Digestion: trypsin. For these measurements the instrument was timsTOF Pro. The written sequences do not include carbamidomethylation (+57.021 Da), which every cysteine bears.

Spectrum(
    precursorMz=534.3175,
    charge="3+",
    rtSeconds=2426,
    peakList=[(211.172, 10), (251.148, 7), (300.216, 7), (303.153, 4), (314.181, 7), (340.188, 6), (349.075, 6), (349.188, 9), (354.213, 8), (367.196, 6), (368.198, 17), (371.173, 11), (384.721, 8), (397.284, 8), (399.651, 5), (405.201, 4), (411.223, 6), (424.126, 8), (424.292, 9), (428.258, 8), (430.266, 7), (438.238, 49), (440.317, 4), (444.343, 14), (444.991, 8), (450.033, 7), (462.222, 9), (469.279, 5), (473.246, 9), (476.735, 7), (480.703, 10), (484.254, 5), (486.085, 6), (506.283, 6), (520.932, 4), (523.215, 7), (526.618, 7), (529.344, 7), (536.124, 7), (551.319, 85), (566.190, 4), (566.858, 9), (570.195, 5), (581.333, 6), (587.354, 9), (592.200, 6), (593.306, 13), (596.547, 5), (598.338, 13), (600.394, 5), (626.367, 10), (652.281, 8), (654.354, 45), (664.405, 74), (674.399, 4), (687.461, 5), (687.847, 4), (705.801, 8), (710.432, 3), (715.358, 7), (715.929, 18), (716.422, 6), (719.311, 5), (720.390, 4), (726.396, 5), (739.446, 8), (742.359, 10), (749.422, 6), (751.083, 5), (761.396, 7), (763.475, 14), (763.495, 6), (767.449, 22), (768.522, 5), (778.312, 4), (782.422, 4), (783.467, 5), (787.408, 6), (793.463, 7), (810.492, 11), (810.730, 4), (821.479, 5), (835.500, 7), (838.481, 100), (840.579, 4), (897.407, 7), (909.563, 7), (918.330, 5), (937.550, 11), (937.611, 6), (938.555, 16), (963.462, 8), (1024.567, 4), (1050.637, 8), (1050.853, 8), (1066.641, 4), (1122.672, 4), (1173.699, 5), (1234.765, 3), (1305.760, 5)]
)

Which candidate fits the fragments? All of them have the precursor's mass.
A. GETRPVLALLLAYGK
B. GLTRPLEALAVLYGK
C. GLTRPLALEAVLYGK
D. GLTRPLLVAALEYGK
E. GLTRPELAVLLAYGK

E. b and y ions matched: 8 for A, 9 for B, 6 for C, 6 for D and 16 for E.

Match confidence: 99%
Peaks accounted for:
y3: 367.196
y4: 438.238
y5: 551.319
y6: 664.405
y7: 763.475
y11: 1173.699
y11^2+: 587.354
y13^2+: 715.929
b4: 428.258
b6: 654.354
b7: 767.449
b8: 838.481
b9: 937.550
b9^2+: 469.279
b10: 1050.637
b12: 1234.765
y3-H2O: 349.188
b7-H2O: 749.422
b8-NH3^2+: 411.223
a6: 626.367
a7: 739.446
a8: 810.492
internal PEL: 340.188
internal LAVL: 397.284
internal TRPE: 484.254